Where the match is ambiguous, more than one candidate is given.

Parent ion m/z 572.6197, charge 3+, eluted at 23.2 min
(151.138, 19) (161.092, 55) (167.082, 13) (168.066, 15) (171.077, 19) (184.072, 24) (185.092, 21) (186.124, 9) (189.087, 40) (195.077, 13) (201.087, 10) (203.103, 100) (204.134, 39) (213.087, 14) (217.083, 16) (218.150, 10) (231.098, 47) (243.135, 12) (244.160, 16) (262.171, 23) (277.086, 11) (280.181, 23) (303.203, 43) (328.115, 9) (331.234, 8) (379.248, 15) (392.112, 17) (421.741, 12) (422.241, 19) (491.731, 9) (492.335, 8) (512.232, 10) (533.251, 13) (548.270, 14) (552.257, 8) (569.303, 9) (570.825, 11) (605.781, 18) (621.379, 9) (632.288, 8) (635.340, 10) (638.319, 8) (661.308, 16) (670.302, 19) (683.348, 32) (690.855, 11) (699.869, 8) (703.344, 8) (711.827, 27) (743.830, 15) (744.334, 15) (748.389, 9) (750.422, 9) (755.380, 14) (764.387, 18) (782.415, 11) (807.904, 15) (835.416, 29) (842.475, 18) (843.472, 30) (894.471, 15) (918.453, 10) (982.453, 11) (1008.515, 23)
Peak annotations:
m/z 151.138: y1
m/z 161.092: a2
m/z 171.077: b2-H2O
m/z 189.087: b2
m/z 262.171: y2-H2O
m/z 280.181: y2
m/z 379.248: y3
m/z 492.335: y4
m/z 570.825: y10^2
m/z 621.379: y5
m/z 635.340: y11^2
m/z 690.855: y12-H2O^2
m/z 699.869: y12^2
m/z 750.422: y6
m/z 755.380: y13-H2O^2
m/z 764.387: y13^2
m/z 807.904: y14^2
m/z 894.471: y8
m/z 1008.515: y9
Candidate peptides:
1. TSEEEK[Label:2H(4)]NGSEELVEK[Label:2H(4)]	99%
Modifications: a SILAC label on K6 and a SILAC label on K15 | Molecular formula: C69H106[2H]8N18O32 | Monoisotopic mass: 1714.8349 Da | Share of listed intensity explained: 30% | Organism: Homo sapiens | Observed mass: 1714.837 Da | Order not shown by the fragments: G8-S9

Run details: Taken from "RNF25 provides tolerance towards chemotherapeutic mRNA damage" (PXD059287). Taxon: Homo sapiens. The study asks how cells tolerate RNA damage caused by the chemotherapeutic nucleoside analogue azacytidine, and identifies RNF25 as a resistance factor and GCN1/GCN2 as mediators of the integrated stress response. Triple-SILAC-labelled HAP1 cells of different genotypes (control AAVS, RNF25, GCN1 or GCN2 knockout) were treated with cytidine or azacytidine for 4 hours. Labels were pooled, and ubiquitylome (diGly) and phosphoproteome enrichments were analysed. Proteolysis was carried out with trypsin. Fragment spectra were generated by HCD and measured on Q Exactive Plus.